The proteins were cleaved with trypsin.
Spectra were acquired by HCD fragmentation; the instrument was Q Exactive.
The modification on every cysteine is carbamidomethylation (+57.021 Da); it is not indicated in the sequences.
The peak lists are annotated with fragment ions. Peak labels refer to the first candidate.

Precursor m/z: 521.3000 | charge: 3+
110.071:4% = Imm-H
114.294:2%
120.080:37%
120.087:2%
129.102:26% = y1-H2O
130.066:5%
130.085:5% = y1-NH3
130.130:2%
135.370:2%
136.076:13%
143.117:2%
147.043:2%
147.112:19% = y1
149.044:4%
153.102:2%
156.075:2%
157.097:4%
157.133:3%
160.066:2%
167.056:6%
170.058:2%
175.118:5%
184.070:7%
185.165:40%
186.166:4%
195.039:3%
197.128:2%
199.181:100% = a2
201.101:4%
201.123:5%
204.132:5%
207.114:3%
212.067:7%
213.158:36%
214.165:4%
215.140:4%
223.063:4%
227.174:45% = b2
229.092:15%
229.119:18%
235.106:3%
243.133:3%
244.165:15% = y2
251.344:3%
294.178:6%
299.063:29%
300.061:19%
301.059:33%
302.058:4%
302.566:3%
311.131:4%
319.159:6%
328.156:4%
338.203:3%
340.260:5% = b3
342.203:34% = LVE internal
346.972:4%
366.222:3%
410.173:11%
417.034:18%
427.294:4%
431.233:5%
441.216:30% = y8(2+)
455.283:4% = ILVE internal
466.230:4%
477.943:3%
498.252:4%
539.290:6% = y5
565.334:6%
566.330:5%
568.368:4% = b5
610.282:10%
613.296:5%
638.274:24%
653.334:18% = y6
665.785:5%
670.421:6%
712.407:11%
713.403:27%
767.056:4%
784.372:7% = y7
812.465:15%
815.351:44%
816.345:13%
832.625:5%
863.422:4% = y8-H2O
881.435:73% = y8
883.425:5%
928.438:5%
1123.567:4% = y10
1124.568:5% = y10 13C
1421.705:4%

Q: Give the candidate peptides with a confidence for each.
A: LILVEIPMNTGHPK
How sure: 0.90

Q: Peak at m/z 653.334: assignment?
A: At m/z 653.334 the ion is y6, which denotes the last 6 residues (NTGHPK), charge 1+.

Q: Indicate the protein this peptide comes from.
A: Uncharacterized protein YGR117C (YGR117C, P53270), residues 357 to 370.